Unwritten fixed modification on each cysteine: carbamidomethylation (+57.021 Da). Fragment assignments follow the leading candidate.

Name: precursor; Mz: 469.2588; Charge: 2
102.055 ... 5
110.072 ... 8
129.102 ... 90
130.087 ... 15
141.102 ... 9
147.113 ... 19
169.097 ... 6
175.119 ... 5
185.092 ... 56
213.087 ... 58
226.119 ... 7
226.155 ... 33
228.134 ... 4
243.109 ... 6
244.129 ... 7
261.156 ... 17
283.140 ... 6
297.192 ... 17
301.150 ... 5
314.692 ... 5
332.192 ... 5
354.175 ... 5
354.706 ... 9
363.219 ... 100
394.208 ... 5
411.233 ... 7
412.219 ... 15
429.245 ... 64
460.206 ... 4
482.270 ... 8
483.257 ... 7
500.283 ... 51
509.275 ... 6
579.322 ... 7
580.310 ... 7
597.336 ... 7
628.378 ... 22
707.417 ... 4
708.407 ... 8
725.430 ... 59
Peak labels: {"129.102": "y1-H2O", "130.087": "y1-NH3", "141.102": "int(AP-CO)", "147.113": "y1", "169.097": "int(AP)", "185.092": "a2", "213.087": "b2", "226.155": "int(PK)", "244.129": "y2-NH3", "261.156": "y2", "283.140": "int(PAN)", "297.192": "int(PKA)", "314.692": "y6++", "332.192": "y3", "354.175": "int(APAN)", "354.706": "y7-NH3++", "363.219": "y7++", "411.233": "y4-H2O", "412.219": "y4-NH3", "429.245": "y4", "483.257": "y5-NH3", "500.283": "y5", "509.275": "b5", "579.322": "int(PKAPAN)", "628.378": "y6", "708.407": "y7-NH3", "725.430": "y7"}
Matches:
#1 PDPKAPANK (confidence 99%)
PTMs: none
Error: +0.2 ppm
Matched intensity: 90%
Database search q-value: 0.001
Protein match: Medium-chain specific acyl-CoA dehydrogenase, mitochondrial (ACADM, P11310)
Protein positions: 209-217
Termini: one end was not made by the enzyme
Order taken from the database: P1-D2

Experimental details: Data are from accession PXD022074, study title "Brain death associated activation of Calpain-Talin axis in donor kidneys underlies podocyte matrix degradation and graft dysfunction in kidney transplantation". This sample is of Homo sapiens origin. Recorded for this sample: run type: fraction series; material: kidney cortex biopsy, pooled; fraction: gel slice 15. Cleavage enzyme: trypsin. Acquired on Q Exactive HF.